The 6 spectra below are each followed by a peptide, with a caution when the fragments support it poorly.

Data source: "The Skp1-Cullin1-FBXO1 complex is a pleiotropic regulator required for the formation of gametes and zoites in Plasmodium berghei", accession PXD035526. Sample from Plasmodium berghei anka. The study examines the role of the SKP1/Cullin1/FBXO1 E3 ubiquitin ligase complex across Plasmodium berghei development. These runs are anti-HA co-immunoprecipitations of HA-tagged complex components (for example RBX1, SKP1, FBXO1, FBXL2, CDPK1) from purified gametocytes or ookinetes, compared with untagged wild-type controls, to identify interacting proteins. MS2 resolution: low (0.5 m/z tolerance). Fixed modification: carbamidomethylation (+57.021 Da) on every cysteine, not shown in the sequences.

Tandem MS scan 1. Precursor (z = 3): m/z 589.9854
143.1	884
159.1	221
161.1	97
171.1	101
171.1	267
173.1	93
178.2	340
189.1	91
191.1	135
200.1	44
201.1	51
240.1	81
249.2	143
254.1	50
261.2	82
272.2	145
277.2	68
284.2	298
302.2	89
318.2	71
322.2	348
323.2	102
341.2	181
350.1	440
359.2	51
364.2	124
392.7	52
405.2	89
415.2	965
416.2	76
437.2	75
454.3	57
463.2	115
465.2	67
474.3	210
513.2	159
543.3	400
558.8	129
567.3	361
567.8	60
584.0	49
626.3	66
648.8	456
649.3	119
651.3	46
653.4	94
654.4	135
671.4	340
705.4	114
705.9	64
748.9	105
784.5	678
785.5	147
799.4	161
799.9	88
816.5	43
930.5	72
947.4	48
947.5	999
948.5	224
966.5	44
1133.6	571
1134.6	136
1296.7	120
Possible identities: not identified

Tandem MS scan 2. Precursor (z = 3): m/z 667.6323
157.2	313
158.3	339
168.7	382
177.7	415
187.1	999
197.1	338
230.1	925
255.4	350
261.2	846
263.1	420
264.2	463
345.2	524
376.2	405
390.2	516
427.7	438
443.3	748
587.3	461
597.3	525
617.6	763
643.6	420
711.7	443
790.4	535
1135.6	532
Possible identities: unassigned

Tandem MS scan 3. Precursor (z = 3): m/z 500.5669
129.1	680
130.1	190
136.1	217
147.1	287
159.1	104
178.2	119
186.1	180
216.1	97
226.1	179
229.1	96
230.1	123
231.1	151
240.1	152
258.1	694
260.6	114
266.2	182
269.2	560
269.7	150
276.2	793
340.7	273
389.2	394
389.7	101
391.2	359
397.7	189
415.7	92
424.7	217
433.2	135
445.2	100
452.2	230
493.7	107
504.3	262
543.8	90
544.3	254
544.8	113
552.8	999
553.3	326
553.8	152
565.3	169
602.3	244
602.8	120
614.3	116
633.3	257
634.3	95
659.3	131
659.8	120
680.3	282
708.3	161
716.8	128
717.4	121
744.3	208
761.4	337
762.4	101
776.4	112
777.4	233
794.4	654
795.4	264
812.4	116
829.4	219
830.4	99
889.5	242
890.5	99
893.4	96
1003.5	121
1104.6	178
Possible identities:
- KSNSYNHS(+79.97)ILEK, 50%
- KSNSY(+79.97)NHSILEK, 30%
- KS(+79.97)NSYNHSILEK, 10%
- KSNS(+79.97)YNHSILEK, 10%
The doubt is over which residue is modified.
Ion assignments for the first candidate: 129.1: y1-H2O, 136.1: Imm-Y, 147.1: y1, 216.1: b2, 258.1: y2-H2O, 269.7: y6+++, 276.2: y2, 389.2: y3, 391.2: y9+++

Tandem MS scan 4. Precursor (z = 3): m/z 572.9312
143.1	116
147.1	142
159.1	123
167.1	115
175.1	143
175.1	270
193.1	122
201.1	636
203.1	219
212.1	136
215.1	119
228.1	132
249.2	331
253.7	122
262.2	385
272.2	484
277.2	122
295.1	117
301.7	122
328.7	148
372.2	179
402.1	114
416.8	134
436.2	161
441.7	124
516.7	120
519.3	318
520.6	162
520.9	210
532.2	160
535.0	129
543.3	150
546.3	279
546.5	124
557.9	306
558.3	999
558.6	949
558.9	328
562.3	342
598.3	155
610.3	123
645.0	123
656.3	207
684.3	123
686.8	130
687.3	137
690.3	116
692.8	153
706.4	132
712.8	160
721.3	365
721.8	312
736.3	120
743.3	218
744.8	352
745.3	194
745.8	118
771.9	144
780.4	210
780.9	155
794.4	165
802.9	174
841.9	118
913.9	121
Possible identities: unknown

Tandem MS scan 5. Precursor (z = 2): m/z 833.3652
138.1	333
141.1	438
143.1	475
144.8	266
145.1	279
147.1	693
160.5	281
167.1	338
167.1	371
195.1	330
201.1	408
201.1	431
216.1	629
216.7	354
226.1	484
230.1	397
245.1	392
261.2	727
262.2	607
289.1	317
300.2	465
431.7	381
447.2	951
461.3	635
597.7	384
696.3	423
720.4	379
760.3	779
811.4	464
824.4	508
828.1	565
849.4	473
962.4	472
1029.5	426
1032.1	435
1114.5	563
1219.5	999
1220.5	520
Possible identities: unassigned

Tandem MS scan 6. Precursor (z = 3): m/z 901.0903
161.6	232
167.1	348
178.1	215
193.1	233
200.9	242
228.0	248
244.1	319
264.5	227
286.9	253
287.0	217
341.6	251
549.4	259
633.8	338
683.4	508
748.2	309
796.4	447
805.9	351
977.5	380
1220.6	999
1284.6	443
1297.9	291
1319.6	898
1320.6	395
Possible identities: not identified